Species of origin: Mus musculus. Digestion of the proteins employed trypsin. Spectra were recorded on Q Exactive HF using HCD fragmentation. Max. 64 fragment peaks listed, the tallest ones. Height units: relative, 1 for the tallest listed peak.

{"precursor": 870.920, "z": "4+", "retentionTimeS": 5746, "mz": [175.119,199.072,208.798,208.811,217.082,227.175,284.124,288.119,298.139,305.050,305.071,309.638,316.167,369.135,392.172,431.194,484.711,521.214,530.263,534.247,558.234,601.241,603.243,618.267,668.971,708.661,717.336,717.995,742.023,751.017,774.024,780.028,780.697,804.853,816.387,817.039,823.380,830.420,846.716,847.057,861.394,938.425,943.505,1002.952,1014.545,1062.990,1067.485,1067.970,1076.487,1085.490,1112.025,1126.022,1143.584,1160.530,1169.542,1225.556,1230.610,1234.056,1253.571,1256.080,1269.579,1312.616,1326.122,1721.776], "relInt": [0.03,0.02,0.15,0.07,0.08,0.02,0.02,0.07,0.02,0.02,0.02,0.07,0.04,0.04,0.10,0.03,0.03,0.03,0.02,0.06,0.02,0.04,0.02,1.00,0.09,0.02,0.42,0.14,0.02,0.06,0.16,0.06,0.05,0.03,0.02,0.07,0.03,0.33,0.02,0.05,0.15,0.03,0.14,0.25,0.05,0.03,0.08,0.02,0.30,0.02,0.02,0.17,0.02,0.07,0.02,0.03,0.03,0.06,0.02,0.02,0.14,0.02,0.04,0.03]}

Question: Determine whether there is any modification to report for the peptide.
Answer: Yes, this peptide has carbamidomethylation on C1, carbamidomethylation on C13 and carbamidomethylation on C29.

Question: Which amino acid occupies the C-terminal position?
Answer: Residue: arginine (R).

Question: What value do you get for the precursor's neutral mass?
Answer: 3479.651 Da, found by subtracting 1.00728 from the m/z and multiplying the difference by 4.

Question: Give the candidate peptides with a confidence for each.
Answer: C(cam)AHPHHEVVPFHC(cam)LPGEFVSEALLVPEGC(cam)R
ID confidence: 0.99
Not ruled out: n/a

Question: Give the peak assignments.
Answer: y5 (618.267); y6 (717.336); y7 (830.420); b18 2+ (1076.487); b17 2+ (1002.952); b19 2+ (1126.022); b14 2+ (861.394); y8 (943.505); b18 3+ (717.995); b22 2+ (1269.579); y3 (392.172); b17 3+ (668.971); b9 (1067.485); int. SE (217.082); int. SEA (288.119); b20-H2O 2+ (1160.530); y5 2+ (309.638); b20 3+ (780.028); b9 2+ (534.247); b19 3+ (751.017); b21 2+ (1234.056); b22 3+ M+1 (847.057); y9 (1014.545); b23 2+ (1326.122); y5-NH3 (601.241); b3 (369.135); y11 (1230.610); b8 2+ (484.711); b16 2+ (938.425); b14 (1721.776); y1 (175.119); y4 (521.214); b13 2+ (804.853); int. PGEF (431.194); int. SE-H2O (199.072); b5 (603.243); b20 2+ (1169.542); int. PGEFV (530.263); int. LL (227.175); int. PGE (284.124); y10 (1143.584); b22 3+ (846.716)

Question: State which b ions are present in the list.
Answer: b3, b5, b8, b9, b13, b14, b16, b17, b18, b19, b20, b21, b22 and b23.